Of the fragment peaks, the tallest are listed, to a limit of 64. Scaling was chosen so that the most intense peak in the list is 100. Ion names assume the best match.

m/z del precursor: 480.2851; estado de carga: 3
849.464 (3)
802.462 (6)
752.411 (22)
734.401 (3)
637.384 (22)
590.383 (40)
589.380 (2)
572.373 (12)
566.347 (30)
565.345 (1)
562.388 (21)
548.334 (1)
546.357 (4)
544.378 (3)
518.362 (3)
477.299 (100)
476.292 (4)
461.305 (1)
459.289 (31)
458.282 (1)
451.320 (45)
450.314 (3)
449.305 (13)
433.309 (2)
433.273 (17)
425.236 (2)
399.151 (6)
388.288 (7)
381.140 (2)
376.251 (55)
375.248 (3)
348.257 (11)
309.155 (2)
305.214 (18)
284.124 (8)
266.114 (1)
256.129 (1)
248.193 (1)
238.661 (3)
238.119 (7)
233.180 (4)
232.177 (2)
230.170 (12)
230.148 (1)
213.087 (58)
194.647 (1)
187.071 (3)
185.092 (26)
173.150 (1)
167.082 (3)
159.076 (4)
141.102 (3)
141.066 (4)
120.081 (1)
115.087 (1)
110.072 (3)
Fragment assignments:
y1 451.32
y2 566.35
y3 637.38
y4 752.41
y5 849.46
y5^2 425.24
b1 376.25
b2 477.30
b3 590.38
b5 802.46
y1-18 433.31
y2-18 548.33
y4-18 734.40
b2-18 459.29
b3-18 572.37
a1 348.26
a2 449.31
a3 562.39
int. DA-28 159.08
int. PD-28 185.09
int. DA 187.07
int. PD 213.09
int. PDA 284.12
int. PDAD 399.15
whole tag 305.21
Hits:
* (tmtpro)-ATLPDADK(tmtpro) 0.99
Modified residues: a TMTpro tag on the N-terminus and a TMTpro tag on K8
Elemental formula: C51[13C]14H109N11[15N]4O20
Cleavages seen: 7 of 7
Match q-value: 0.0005
Organism: Homo sapiens
Order not fixed by the main ion series: none

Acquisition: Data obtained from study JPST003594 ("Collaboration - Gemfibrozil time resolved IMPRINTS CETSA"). The sample under study is from Homo sapiens. Sample details: strain: PC3; fraction: 8. Protease: trypsin. MS2 spectra: HCD, acquired on Q Exactive.